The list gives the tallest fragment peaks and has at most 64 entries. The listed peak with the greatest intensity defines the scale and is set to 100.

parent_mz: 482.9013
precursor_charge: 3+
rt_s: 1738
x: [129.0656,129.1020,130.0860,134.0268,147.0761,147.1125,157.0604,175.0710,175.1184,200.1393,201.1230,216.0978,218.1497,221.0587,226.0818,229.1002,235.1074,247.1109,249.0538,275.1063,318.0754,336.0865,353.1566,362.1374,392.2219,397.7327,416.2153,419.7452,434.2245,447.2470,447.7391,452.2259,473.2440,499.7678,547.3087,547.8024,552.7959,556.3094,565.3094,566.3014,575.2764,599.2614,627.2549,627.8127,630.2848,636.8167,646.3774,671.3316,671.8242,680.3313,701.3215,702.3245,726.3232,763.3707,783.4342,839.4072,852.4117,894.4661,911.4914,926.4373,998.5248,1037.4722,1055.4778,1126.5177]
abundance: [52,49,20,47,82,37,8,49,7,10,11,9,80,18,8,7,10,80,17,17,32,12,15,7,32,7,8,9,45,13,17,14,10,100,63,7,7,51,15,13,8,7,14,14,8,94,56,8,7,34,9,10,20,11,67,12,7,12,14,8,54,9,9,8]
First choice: SSC(+58.01)ISQHVISEAK [high, 99%]
PTMs: carboxymethylation on C3
Chemical formula: C59H99N17O23S
Matched intensity: 79%
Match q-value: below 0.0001
Neutral mass: 1445.682 Da
Residues whose order the peaks leave open: S10-E11
Peak annotations: [(129.1020, "y1-H2O"), (130.0860, "y1-NH3"), (147.0761, "a2"), (147.1125, "y1"), (157.0604, "b2-H2O"), (175.0710, "b2"), (200.1393, "y2-H2O"), (201.1230, "y2-NH3"), (216.0978, "int. SQ"), (218.1497, "y2"), (221.0587, "int. SC(+58.01)-CO"), (247.1109, "int. C(+58.01)I-CO"), (249.0538, "int. SC(+58.01)"), (275.1063, "int. C(+58.01)I"), (318.0754, "b3-H2O"), (336.0865, "b3"), (353.1566, "int. SQH"), (362.1374, "int. SC(+58.01)I"), (392.2219, "y7++"), (416.2153, "y4-H2O"), (434.2245, "y4"), (447.2470, "y8-H2O++"), (447.7391, "y8-NH3++"), (452.2259, "int. SQHV"), (499.7678, "y9++"), (547.3087, "y5"), (556.3094, "y10++"), (627.8127, "y11-H2O++"), (636.8167, "y11++"), (646.3774, "y6"), (671.3316, "y12-H2O++"), (671.8242, "y12-NH3++"), (680.3313, "y12++"), (783.4342, "y7"), (894.4661, "y8-NH3"), (911.4914, "y8"), (998.5248, "y9")]

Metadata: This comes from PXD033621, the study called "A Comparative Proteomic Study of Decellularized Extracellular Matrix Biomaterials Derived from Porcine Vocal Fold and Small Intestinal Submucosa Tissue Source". Source organism: Sus scrofa. Sample details: material: vocal fold; treatment: native (not decellularized). The peptides come from proteins digested with trypsin. The instrument was Orbitrap Fusion.